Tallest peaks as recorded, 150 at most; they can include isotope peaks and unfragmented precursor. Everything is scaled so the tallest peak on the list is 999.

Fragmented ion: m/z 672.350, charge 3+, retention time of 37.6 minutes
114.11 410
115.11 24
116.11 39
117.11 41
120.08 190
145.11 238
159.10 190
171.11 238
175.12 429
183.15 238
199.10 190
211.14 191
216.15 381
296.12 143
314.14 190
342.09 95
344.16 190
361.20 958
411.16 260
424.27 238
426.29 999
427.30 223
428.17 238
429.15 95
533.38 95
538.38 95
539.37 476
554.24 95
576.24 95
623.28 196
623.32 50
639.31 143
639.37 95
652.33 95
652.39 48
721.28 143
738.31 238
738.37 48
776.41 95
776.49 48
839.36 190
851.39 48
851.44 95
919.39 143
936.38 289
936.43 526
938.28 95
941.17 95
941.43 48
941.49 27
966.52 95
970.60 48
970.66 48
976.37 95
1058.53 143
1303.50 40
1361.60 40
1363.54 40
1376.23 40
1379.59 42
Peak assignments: y1 at 175.12 | y2 at 361.20 | y4 at 623.28 | y5 at 738.31 | y6 at 839.36 | y7 at 936.43 | y11 at 1379.59 | b1 at 216.15 | b3 at 426.29 | b4 at 539.37 | b8 at 966.52 | y2-NH3 at 344.16 | y5-NH3 at 721.28 | y7-NH3 at 919.39 | y11-H2O at 1361.60 | int PI-CO at 183.15 | int PI at 211.14 | int PTND at 428.17 | immonium F at 120.08 | tag reporter at 114.11 | tag reporter at 115.11 | tag reporter at 116.11 | tag reporter at 117.11
Likeliest peptide: [iTRAQ4plex]-APILPTNDLPTDFDWR
Assignment confidence: very strong
Mods: an iTRAQ 4-plex tag on the N-terminus
Matched intensity: 60%
Bond coverage: 11 of 15
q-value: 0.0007
Protein: Peptidase C1A papain C-terminal domain-containing protein (COLO4_26216, A0A1R3HY69)
Taxon: Corchorus olitorius

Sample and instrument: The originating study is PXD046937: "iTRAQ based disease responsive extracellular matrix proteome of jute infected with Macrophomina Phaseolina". organism=Corchorus olitorius. Enzyme used for proteolysis: trypsin. The instrument used was TripleTOF 6600.